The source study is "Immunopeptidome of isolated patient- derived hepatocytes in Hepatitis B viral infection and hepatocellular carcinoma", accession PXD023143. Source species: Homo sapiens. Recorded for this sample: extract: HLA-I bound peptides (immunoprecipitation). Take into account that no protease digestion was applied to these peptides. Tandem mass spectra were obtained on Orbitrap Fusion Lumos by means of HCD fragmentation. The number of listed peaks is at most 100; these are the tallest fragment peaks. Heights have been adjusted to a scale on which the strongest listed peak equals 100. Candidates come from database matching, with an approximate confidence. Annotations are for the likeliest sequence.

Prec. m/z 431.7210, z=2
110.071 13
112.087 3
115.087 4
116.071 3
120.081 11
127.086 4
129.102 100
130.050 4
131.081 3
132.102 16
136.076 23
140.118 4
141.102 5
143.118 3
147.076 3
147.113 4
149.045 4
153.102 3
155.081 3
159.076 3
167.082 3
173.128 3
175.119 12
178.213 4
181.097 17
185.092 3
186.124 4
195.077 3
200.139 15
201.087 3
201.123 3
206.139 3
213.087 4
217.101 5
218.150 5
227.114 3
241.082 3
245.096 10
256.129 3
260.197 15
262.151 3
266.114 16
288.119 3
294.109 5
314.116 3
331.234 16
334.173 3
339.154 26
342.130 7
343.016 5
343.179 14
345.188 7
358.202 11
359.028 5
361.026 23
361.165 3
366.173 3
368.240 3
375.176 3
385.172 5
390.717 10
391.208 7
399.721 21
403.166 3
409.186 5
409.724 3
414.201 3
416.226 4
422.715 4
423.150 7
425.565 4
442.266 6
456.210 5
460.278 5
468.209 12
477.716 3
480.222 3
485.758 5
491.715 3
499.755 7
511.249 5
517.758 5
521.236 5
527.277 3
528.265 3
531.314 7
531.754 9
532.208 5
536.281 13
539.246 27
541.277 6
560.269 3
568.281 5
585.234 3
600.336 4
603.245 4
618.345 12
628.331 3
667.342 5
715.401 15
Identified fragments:
* 132.102 = y1+
* 260.197 = y2+
* 331.234 = y3+
* 460.278 = y4+
* 531.314 = y5+
* 618.345 = y6+
* 715.401 = y7+
* 358.202 = y7++
* 245.096 = b2+
* 403.166 = b4+
* 532.208 = b5+
* 603.245 = b6+
* 366.173 = b7++
* 442.266 = y4-H2O+
* 600.336 = y6-H2O+
* 181.097 = b2-CH4SO+
* 314.116 = b3-H2O+
* 468.209 = b5-CH4SO+
* 539.246 = b6-CH4SO+
* 585.234 = b6-H2O+
* 667.342 = b7-CH4SO+
* 217.101 = a2+
* 399.721 = p-CH4SO++
* 422.715 = p-H2O++
Rank 1: M(ox)PSAEAKL [near certain]
Mods: oxidation on M1 | Formula: C36H63N9O13S | Error: +1.0 ppm | Share of listed intensity explained: 30% | Cleavages seen: 7 of 7 | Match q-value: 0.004 | Taxon: Homo sapiens | Neutral mass: 861.427 Da | Order taken from the database: none